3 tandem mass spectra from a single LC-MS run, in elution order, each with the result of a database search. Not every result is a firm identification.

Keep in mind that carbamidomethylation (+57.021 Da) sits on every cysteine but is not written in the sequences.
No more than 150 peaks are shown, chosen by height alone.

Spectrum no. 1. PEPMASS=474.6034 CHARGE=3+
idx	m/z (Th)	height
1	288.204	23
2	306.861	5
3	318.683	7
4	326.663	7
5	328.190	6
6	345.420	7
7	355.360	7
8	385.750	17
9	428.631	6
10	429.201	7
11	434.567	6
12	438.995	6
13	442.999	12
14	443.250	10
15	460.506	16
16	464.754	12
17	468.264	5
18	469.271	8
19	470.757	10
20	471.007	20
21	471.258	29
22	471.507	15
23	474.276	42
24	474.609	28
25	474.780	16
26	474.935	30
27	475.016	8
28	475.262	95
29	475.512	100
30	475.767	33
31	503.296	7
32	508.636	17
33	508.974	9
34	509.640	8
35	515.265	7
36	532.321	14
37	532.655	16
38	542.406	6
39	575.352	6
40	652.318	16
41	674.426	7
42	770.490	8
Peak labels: 326.663 -> b6(2+); 385.750 -> y7(2+); 474.609 -> precursor(3+); 652.318 -> b6; 770.490 -> y7
Interpretation: RAASEHPASVLRK
Confidence: 0.60
Other contenders: none close

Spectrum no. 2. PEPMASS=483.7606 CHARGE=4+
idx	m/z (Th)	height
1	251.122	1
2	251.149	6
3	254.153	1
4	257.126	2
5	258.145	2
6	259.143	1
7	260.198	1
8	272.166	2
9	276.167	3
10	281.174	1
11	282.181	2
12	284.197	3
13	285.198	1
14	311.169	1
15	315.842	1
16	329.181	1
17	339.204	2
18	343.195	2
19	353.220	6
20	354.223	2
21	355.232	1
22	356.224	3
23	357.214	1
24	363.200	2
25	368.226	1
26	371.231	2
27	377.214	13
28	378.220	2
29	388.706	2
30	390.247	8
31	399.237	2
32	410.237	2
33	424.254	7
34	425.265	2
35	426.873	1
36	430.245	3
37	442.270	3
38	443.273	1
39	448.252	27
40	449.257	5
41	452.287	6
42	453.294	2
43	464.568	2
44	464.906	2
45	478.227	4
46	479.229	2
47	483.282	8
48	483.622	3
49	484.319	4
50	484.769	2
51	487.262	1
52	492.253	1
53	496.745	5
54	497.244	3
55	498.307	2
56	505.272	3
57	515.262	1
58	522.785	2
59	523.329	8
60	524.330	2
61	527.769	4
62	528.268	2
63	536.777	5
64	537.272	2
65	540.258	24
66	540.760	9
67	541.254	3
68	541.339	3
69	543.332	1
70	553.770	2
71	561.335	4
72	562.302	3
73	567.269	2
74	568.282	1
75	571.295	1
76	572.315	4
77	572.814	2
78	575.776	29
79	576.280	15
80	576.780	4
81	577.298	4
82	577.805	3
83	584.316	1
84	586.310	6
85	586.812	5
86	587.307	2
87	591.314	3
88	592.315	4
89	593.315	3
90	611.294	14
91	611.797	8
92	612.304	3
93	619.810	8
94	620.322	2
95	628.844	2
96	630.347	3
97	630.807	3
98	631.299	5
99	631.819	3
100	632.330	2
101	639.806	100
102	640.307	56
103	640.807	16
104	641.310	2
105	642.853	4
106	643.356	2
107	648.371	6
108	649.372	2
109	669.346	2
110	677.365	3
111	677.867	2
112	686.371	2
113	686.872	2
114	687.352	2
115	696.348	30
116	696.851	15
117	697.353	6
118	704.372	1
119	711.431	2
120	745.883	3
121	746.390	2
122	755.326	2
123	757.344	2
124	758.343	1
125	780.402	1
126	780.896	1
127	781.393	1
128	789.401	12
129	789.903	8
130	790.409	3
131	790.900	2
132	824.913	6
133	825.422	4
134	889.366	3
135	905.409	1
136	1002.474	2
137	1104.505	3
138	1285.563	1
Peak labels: 258.145 -> int. VAS; 284.197 -> b3; 285.198 -> b3+i; 329.181 -> int. AVAS; 355.232 -> b4; 357.214 -> int. VASV; 371.231 -> int. ASVL; 388.706 -> y6(2+); 390.247 -> y3; 424.254 -> b5-H2O; 426.873 -> y12(3+); 442.270 -> b5; 443.273 -> b5+i; 464.568 -> y13(3+); 464.906 -> y13(3+)+i; 487.262 -> y4-H2O; 496.745 -> y8(2+); 497.244 -> y8(2+)+i; 505.272 -> y4; 523.329 -> b6-H2O; 524.330 -> b6-H2O+i; 540.258 -> y9(2+); 540.760 -> y9(2+)+i; 541.339 -> b6; 567.269 -> y10-NH3(2+); 575.776 -> y10(2+); 576.280 -> y10(2+)+i; 576.780 -> y10(2+)+2i; 611.294 -> y11(2+); 611.797 -> y11(2+)+i; 612.304 -> y11(2+)+2i; 630.807 -> y12-H2O(2+); 631.299 -> y12-NH3(2+); 639.806 -> y12(2+); 640.307 -> y12(2+)+i; 640.807 -> y12(2+)+2i; 641.310 -> y12(2+)+3i; 687.352 -> y13-H2O(2+); 696.348 -> y13(2+); 696.851 -> y13(2+)+i; 697.353 -> y13(2+)+2i; 711.431 -> b8; 745.883 -> y14(2+); 746.390 -> y14(2+)+i; 780.402 -> y15-H2O(2+); 789.401 -> y15(2+); 789.903 -> y15(2+)+i; 790.409 -> y15(2+)+2i; 824.913 -> y16(2+); 825.422 -> y16(2+)+i
Interpretation: LAVASVLGAASSERDDSKR
Confidence: 0.99
Other contenders: none close
Modifications: none | Mass error: +3.1 ppm | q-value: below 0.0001 | Organism: Myxococcus xanthus

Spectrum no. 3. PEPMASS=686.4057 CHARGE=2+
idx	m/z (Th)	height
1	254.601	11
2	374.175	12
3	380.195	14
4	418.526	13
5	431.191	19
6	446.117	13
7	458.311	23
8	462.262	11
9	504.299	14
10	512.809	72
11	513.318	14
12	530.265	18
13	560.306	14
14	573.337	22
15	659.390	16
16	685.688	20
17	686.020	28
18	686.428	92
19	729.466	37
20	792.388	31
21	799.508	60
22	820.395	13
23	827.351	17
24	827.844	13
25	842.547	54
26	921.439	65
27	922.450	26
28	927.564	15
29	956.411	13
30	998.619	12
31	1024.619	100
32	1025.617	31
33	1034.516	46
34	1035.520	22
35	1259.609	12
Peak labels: 374.175 -> b3; 431.191 -> b4; 458.311 -> y4; 530.265 -> b5; 729.466 -> y7; 842.547 -> y8; 998.619 -> y10
Interpretation: (-17.03)-QYVGVITLGAVIR
Confidence: 0.90
Other contenders: none close
Modifications: cyclisation to pyroglutamate on the N-terminus | Mass error: +3.4 ppm | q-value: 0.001 | Organism: Myxococcus xanthus

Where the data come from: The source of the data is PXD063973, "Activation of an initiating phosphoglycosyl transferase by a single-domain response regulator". The material is from Myxococcus xanthus DK 1622. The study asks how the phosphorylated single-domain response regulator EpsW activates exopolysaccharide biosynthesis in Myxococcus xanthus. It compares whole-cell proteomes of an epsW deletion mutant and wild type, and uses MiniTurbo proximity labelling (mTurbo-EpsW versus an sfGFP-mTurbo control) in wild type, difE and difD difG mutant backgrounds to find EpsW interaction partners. Experimental condition: strain: DK1622 background; material: cells. The proteins underwent trypsin digestion. Note that the data were acquired on Orbitrap Exploris 480 with HCD fragmentation.